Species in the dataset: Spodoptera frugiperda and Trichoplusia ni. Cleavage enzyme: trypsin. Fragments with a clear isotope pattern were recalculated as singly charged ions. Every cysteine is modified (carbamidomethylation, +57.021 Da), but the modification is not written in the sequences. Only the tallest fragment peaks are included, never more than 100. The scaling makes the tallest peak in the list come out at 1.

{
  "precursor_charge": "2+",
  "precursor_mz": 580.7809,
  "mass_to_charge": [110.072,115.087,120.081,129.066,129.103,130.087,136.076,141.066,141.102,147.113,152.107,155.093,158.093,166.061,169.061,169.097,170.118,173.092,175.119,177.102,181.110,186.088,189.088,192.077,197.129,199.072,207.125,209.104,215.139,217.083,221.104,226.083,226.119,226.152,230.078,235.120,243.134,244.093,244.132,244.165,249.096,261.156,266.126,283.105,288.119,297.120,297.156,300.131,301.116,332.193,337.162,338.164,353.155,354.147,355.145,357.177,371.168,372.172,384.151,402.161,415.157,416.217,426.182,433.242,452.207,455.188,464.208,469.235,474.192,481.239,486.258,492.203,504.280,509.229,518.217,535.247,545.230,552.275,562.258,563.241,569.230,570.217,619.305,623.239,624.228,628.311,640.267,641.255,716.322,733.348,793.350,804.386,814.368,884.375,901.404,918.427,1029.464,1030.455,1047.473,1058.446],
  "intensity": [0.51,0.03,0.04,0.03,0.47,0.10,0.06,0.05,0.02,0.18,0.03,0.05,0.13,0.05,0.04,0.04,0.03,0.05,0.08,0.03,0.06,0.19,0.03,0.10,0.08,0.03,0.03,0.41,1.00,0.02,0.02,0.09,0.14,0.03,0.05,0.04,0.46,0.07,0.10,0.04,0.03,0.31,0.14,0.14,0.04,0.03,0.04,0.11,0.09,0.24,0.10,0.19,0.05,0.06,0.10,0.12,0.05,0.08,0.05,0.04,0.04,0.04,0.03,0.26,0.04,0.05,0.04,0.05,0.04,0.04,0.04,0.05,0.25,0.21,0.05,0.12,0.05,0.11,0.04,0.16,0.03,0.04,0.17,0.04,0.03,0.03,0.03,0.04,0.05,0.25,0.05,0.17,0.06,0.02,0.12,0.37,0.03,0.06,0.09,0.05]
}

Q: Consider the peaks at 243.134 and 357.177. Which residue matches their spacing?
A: Difference 114.043, in line with asparagine (N) (residue mass 114.043).

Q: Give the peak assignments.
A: 147.113 = y1 +K | 261.156 = y2 +N | 332.193 = y3 +A | 433.242 = y4 +T | 504.280 = y5 +A | 619.305 = y6 +D | 733.348 = y7 +N | 804.386 = y8 +A | 918.427 = y9 +N | 1047.473 = y10 +E | 243.134 = b2 +LE | 357.177 = b3 +N | 129.103 = y1-H2O | 130.087 = y1-NH3 | 244.132 = y2-NH3 | 416.217 = y4-NH3 | 716.322 = y7-NH3 | 901.404 = y9-NH3 | 1029.464 = y10-H2O | 215.139 = a2 | 158.093 = NA-CO internal | 173.092 = AT internal | 186.088 = NA internal | 226.083 = EN-H2O internal | 230.078 = ND internal | 244.093 = EN internal | 288.119 = DAT internal | 300.131 = NAN internal | 301.116 = AND internal | 402.161 = NDAT internal | 415.157 = NAND internal

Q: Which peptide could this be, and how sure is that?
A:
  LENANDATANK | 0.99

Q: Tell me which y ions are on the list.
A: y1, y2, y3, y4, y5, y6, y7, y8, y9 and y10.

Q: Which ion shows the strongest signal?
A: m/z 215.139 is labelled a2, which refers to the first 2 residues (LE), charge 1+, minus CO.

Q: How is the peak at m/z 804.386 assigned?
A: The ion y8 accounts for m/z 804.386: the last 8 residues (ANDATANK), charge 1+.

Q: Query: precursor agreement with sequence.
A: The calculated m/z is 580.7807, so the error is +0.3 ppm.